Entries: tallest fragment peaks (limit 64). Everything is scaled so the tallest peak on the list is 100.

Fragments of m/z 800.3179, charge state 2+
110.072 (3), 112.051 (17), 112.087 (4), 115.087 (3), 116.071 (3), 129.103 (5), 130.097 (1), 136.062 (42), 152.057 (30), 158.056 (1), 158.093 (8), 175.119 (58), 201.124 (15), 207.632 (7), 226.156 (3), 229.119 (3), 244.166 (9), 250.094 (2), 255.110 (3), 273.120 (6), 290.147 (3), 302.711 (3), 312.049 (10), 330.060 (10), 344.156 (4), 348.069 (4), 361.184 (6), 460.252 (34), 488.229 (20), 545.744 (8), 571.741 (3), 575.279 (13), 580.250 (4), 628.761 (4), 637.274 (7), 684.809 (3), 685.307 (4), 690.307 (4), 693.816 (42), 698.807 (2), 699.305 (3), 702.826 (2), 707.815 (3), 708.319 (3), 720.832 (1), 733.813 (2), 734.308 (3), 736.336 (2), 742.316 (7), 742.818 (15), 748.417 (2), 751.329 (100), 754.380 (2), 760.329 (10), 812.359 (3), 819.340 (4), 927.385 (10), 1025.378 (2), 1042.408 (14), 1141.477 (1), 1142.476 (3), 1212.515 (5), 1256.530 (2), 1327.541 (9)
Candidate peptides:
#1 DLNS[Phospho]DREDDVADR - 99%
Modified residues: phosphorylation on S4 | Error: +0.2 ppm | Intensity explained: 61% | Backbone bonds with an ion: 9 of 12 | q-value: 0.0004 | Protein match: RNA polymerase-associated protein LEO1 (NCU03315, Q7SEM9) | Neutral mass: 1598.621 Da | Order not fixed by the main ion series: D1-L2, N3-S4, R6-E7
Interpreted peaks: immonium R-NH3 112.087, y1-NH3 158.093, y1 175.119, a2 201.124, b2 229.119, y2-NH3 273.120, y2 290.147, y3-NH3 344.156, y3 361.184, y4 460.252, y8²⁺ 488.229, y9²⁺ 545.744, y5 575.279, y10-H3PO4²⁺ 580.250, y11-H3PO4²⁺ 637.274, y6 690.307, y12-H3PO4²⁺ 693.816, p-H3PO4²⁺ 751.329, b7-H3PO4 812.359, b8-H3PO4 927.385, b9-H3PO4 1042.408, b10-H3PO4 1141.477, b11-H3PO4 1212.515, b12-H3PO4 1327.541

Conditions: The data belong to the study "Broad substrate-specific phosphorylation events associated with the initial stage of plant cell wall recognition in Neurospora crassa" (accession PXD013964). Sample organism: Neurospora crassa. Conditions of this sample: strain: FGSC 2489; genotype: wild type; medium: Vogel's salts, pre-grown on 2% sucrose; treatment: glucomannodextrins; dose: 2 mM; time: 2 minute; extract: IMAC phosphopeptide enrichment. The protein sample was treated with trypsin for digestion. Instrument used: Q Exactive.